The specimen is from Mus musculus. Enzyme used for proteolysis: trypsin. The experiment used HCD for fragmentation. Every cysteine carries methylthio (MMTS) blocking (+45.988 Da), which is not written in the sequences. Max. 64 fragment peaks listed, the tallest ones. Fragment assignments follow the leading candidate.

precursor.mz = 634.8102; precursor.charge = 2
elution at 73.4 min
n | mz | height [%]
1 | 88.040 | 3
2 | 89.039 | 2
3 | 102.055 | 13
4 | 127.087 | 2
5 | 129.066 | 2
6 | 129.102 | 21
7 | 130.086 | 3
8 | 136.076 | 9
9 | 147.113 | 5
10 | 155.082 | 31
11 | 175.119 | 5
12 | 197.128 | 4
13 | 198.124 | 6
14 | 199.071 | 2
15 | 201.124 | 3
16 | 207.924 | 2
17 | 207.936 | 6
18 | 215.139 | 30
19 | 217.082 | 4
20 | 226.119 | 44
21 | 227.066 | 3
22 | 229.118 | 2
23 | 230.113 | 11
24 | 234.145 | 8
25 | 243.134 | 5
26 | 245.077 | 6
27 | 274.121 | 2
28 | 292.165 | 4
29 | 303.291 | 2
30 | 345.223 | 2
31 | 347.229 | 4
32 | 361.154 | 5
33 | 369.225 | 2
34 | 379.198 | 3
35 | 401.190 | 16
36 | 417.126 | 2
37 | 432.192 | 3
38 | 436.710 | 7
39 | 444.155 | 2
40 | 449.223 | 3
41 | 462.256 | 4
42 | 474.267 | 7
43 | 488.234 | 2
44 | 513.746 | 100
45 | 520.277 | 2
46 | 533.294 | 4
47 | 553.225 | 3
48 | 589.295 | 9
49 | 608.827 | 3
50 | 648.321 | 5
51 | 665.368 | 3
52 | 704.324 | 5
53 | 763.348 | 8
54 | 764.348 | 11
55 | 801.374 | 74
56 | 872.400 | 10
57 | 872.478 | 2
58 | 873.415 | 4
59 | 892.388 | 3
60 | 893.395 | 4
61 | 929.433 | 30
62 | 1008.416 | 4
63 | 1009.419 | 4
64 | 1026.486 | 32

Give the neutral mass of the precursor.
1267.606 Da [(m/z − 1.00728) × 2].

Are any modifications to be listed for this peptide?
No.

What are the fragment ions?
175.12 (y1 +R), 345.22 (y3 +AV), 474.27 (y4 +E), 589.30 (y5 +D), 704.32 (y6 +D), 801.37 (y7 +P), 401.19 (y7^2), 436.71 (y8^2 +A), 929.43 (y9 +G), 1026.49 (y10 +P), 513.75 (y10^2), 243.13 (b2 +EI), 379.20 (b4-H2O), 102.06 (a1), 215.14 (a2), 127.09 (int PG-CO), 129.07 (int GA), 155.08 (int PG), 217.08 (int DE-CO), 226.12 (int PGA), 227.07 (int DE-H2O), 245.08 (int DE), 553.23 (int PGAPDD), 88.04 (imm D)

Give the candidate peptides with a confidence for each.
EIPGAPDDEAVR 0.99

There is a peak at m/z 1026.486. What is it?
The identity of the m/z 1026.486 peak is y10: the last 10 residues (PGAPDDEAVR), charge 1+.